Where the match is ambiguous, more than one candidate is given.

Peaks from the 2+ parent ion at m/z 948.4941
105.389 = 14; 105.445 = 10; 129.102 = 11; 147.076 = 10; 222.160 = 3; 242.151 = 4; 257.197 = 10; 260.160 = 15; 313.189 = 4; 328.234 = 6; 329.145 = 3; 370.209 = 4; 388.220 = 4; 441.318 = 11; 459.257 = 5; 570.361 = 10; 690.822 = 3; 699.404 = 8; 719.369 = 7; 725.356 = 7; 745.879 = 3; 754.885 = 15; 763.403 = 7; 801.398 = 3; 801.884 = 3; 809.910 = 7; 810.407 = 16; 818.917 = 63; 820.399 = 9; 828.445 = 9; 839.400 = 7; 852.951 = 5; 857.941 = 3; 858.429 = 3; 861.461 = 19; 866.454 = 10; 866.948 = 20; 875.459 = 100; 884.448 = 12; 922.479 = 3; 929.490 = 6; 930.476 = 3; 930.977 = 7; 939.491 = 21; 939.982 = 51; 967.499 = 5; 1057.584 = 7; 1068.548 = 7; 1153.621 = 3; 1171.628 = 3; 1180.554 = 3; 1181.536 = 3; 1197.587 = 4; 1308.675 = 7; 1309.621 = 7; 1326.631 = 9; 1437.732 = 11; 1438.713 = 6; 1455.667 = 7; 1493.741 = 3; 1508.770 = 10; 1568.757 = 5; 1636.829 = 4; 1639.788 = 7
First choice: KKALEEETKNHEAQIQ
Confidence: 0.99
PTMs: none
Monoisotopic mass: 1894.9749 Da
Explained intensity: 81%
Bond coverage: 14 of 15
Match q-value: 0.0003
Specificity: one end was not made by the enzyme
Stretches of unproven order: H11-E12
Annotated peaks:
* 875.459 = b15²⁺
* 818.917 = b14²⁺
* 939.982 = parent-NH3²⁺
* 939.491 = parent-H2O²⁺
* 866.948 = b15-NH3²⁺
* 810.407 = b14-NH3²⁺
* 260.160 = y2
* 754.885 = b13²⁺
* 884.448 = y15²⁺
* 1437.732 = b12
* 441.318 = b4
* 257.197 = b2
* 570.361 = b5
* 866.454 = b15-H2O²⁺
* 1508.770 = b13
* 147.076 = y1
* 820.399 = y14²⁺
* 828.445 = b7
* 1326.631 = y11
* 699.404 = b6
* 719.369 = b12²⁺
* 1068.548 = y9
* 725.356 = y6
* 839.400 = y7
* 809.910 = b14-H2O²⁺
* 1057.584 = b9
* 1455.667 = y12
* 1639.788 = y14
* 328.234 = b3
* 929.490 = b8
* 459.257 = y4
* 1568.757 = y13
* 967.499 = y8
* 370.209 = y3-H2O
* 313.189 = int(AQI)
* 1197.587 = y10
* 388.220 = y3
* 1636.829 = b14
* 242.151 = y2-H2O
* 1180.554 = y10-NH3
* 1171.628 = b10
* 1153.621 = b10-H2O
* 745.879 = b13-H2O²⁺
* 329.145 = int(EAQ)

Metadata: Organism of origin: Homo sapiens. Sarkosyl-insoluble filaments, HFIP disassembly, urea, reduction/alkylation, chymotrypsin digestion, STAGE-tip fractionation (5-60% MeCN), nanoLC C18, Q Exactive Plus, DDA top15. Experimental condition: material: prefrontal cortex, sarkosyl-insoluble filament extract; clinical group: FTLD-TDP type C; extract: sarkosyl-insoluble, chymotrypsin digest; fraction: 1. The proteins were cleaved with chymotrypsin. Measured on Q Exactive Plus (HCD).